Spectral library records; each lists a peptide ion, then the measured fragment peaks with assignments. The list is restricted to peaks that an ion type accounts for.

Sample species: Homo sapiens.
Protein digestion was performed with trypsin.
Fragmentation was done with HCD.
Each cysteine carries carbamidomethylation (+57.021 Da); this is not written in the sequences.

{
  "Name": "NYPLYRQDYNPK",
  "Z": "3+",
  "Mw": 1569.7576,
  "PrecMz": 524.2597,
  "mzs": [101.071, 129.102, 130.086, 136.076, 147.113, 183.149, 211.144, 226.155, 244.165, 250.118, 261.089, 278.114, 431.891, 432.226, 521.275, 542.264, 598.807, 638.826, 647.333, 647.834, 773.396, 1022.509, 1050.500],
  "intensities": [7, 47, 22, 100, 37, 17, 8, 18, 77, 98, 7, 11, 14, 15, 14, 18, 27, 12, 75, 76, 31, 9, 44],
  "annotation": ["Imm-Q", "y1-H2O", "y1-NH3", "Imm-Y", "y1", "internal-PL-CO", "internal-PL", "y2-H2O", "y2", "a2", "b2-NH3", "b2", "y10 3+", "y10 3+ iso1", "y4", "y8 2+", "y9 2+", "y10-NH3 2+", "y10 2+", "y10 2+ iso1", "internal-PLYRQD", "a8", "b8"]
}
Confidence in the match: secure

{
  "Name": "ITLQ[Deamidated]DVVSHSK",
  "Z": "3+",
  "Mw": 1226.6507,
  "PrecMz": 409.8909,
  "mzs": [110.072, 129.102, 130.086, 147.113, 187.110, 187.144, 197.129, 215.105, 215.139, 225.098, 234.145, 243.134, 245.077, 279.155, 310.212, 312.130, 324.167, 344.145, 344.183, 353.193, 358.161, 371.203, 386.205, 440.227, 441.719, 450.725, 458.236, 507.267, 539.294, 548.785, 557.305, 557.792, 572.293, 656.373, 771.399, 882.432, 900.442],
  "intensities": [5, 4, 2, 5, 5, 100, 12, 2, 60, 17, 13, 16, 5, 5, 5, 5, 3, 3, 3, 4, 15, 13, 2, 7, 13, 4, 47, 10, 4, 3, 43, 9, 6, 18, 48, 13, 58],
  "annotation": ["Imm-H", "y1-H2O", "y1-NH3", "y1", "internal-VS", "a2", "b2-H2O", "internal-DV", "b2", "internal-SH", "y2", "internal-LQ[Deamidated]", "internal-Q[Deamidated]D", "y5 2+", "b3-H2O", "internal-SHS", "internal-VSH", "internal-Q[Deamidated]DV", "internal-TLQ[Deamidated]", "y3-H2O", "internal-LQ[Deamidated]D", "y3", "y7 2+", "y4-H2O", "y8-H2O 2+", "y8 2+", "y4", "y9 2+", "y5-H2O", "y10-H2O 2+", "y5", "y10 2+", "b5", "y6", "y7", "y8-H2O", "y8"]
}
Confidence in the match: secure

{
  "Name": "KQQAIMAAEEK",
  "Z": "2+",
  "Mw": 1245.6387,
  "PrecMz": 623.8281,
  "mzs": [86.097, 101.071, 102.055, 129.102, 130.087, 147.113, 239.151, 240.134, 257.124, 257.162, 258.144, 276.155, 313.186, 385.220, 386.213, 387.192, 405.198, 476.234, 547.272, 550.777, 569.343, 615.313, 678.314, 700.374, 771.422, 791.393, 862.434, 971.495, 972.485, 973.463, 990.502, 1100.540, 1101.525, 1118.540],
  "intensities": [5, 8, 7, 100, 23, 33, 19, 25, 3, 7, 28, 23, 4, 4, 16, 4, 5, 13, 13, 7, 5, 16, 33, 5, 5, 18, 24, 14, 7, 18, 28, 6, 18, 21],
  "annotation": ["Imm-L/I", "Imm-Q", "Imm-E", "y1-H2O", "y1-NH3", "y1", "b2-H2O", "b2-NH3", "internal-QQ", "b2", "y2-H2O", "y2", "internal-QAI", "b3", "b7 2+", "y3-H2O", "y3", "y4", "y5", "b10 2+", "b5", "prec-NH3 2+", "y6", "b6", "b7", "y7", "y8", "b9", "y9-H2O", "y9-NH3", "y9", "b10", "y10-NH3", "y10"]
}
Confidence in the match: secure